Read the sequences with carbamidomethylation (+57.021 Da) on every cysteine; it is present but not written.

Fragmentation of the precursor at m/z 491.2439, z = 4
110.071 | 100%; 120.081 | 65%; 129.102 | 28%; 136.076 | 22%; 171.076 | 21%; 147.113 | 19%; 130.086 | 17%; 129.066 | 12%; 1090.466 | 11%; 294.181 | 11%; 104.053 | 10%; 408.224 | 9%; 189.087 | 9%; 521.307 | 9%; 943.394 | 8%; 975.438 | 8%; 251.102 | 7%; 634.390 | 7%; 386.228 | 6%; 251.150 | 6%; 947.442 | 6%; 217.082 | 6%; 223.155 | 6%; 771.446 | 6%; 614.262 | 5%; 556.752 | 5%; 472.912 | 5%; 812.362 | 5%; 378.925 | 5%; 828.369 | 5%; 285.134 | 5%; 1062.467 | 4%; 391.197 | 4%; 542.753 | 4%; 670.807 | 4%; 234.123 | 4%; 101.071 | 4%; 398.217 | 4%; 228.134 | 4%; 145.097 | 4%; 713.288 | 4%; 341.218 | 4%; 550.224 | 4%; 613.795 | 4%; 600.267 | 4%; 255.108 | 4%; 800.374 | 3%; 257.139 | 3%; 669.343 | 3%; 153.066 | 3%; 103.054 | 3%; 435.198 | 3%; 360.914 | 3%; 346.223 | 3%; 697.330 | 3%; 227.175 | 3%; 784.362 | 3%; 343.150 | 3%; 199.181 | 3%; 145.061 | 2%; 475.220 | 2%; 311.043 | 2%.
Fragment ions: 104.053 = M immonium, 110.071 = H immonium, 120.081 = F immonium, 129.102 = y1-H2O+, 130.086 = y1-NH3+, 136.076 = Y immonium, 147.113 = y1+, 189.087 = a2+, 199.181 = internal LI-CO, 217.082 = b2+, 223.155 = internal HL-CO, 227.175 = internal LI, 228.134 = internal IN, 251.150 = internal HL, 257.139 = internal FH-CO, 285.134 = internal FH, 294.181 = y2+, 341.218 = internal LIN, 386.228 = y6++, 391.197 = y3-NH3+, 398.217 = internal FHL, 408.224 = y3+, 435.198 = internal YDR, 521.307 = y4+, 550.224 = internal DYDR, 634.390 = y5+, 771.446 = y6+
Candidate: TDYDRYVMFHLINFK
ID confidence: 99%
Alternatives: none
Modifications: none | Formula: C92H132N22O24S | Theoretical neutral mass: 1960.9506 Da | Precursor mass error: -2.1 ppm | Bonds covered: 7 of 14 | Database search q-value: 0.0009 | Neutral mass: 1960.946 Da | Order taken from the database: T1-D2, Y3-F9

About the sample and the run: This sample is of Rattus norvegicus origin. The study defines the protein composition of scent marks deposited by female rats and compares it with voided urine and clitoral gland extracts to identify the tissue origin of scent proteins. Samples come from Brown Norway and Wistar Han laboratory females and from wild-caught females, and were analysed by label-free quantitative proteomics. The protease used was trypsin.